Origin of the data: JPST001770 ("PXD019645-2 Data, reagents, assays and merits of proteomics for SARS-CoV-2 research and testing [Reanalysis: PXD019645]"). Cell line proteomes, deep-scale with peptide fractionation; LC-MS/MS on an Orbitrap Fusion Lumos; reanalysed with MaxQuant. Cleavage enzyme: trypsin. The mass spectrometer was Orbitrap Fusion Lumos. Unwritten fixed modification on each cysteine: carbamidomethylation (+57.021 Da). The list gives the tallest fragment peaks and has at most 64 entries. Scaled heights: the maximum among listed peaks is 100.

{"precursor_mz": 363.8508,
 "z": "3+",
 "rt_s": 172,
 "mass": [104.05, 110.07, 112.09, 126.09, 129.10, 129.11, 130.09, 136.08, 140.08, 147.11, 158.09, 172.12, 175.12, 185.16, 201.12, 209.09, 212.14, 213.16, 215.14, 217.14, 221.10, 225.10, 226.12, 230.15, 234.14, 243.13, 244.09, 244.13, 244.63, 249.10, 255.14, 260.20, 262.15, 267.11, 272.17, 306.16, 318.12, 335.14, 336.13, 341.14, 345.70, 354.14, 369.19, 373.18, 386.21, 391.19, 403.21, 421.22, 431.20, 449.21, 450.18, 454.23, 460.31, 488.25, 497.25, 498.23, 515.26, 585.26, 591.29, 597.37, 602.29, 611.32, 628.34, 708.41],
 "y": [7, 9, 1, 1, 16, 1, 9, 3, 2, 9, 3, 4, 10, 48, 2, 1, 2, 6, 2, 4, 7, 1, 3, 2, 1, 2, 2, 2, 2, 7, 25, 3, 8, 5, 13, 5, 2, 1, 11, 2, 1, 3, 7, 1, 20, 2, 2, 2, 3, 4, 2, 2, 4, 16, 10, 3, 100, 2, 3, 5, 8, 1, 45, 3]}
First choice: MLDKNPESR
Posterior probability: 0.90
Modifications: none
Formula: C44H76N14O16S
Monoisotopic mass: 1088.5284 Da
Precursor mass error: +1.9 ppm
Cleavages seen: 6 of 8
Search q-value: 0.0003
Precursor neutral mass: 1088.531 Da
Residues whose order the peaks leave open: M1-D3
Peak assignments: 488.25 (b4) | 175.12 (y1) | 602.29 (b5) | 262.15 (y2) | 104.05 (immonium M) | 217.14 (a2) | 449.21 (b8-H2O(2+)) | 158.09 (y1-NH3) | 244.63 (b4(2+)) | 244.13 (y6(3+)) | 391.19 (y3) | 585.26 (b5-NH3) | 112.09 (immonium R-NH3) | 373.18 (y3-H2O) | 129.11 (immonium R)